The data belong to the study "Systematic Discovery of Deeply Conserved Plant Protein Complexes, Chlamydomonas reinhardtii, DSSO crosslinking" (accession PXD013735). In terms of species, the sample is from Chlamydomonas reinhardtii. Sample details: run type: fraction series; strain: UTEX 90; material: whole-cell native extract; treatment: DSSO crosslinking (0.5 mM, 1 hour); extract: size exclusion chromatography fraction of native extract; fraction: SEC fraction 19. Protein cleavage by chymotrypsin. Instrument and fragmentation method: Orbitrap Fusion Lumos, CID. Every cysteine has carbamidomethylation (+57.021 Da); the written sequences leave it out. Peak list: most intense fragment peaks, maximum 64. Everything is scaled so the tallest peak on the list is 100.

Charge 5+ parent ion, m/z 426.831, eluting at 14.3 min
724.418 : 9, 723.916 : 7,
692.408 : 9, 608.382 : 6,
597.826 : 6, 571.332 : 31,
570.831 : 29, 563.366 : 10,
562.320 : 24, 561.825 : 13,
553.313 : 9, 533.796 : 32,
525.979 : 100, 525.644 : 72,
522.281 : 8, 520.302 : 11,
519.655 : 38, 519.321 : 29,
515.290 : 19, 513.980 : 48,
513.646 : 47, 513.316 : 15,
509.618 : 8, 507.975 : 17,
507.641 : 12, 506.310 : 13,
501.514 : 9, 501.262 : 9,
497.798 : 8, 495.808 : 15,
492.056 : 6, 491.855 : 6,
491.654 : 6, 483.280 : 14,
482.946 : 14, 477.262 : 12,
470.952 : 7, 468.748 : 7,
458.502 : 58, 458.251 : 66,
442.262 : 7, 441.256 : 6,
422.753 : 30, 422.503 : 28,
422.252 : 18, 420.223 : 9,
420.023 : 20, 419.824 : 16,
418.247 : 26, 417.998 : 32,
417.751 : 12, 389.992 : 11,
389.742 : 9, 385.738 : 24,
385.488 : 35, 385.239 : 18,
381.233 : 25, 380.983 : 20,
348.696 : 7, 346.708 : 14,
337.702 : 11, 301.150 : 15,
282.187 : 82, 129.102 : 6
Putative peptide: KGDHKAGEIQGQTRQHARL 0.85 / another sequence or form 0.15
Modified residues: none
Calculated mass: 2129.1202 Da
Bonds covered: 5 of 18
Measured neutral mass: 2129.119 Da
Stretches of unproven order: K1-D3, H4-K5, A6-I9, G11-Q12, T13-L19
Peaks accounted for:
mz,ion
441.256,y7(2+)
533.796,y9(2+)
597.826,y10(2+)
522.281,y14(3+)
301.150,b3
468.748,b9(2+)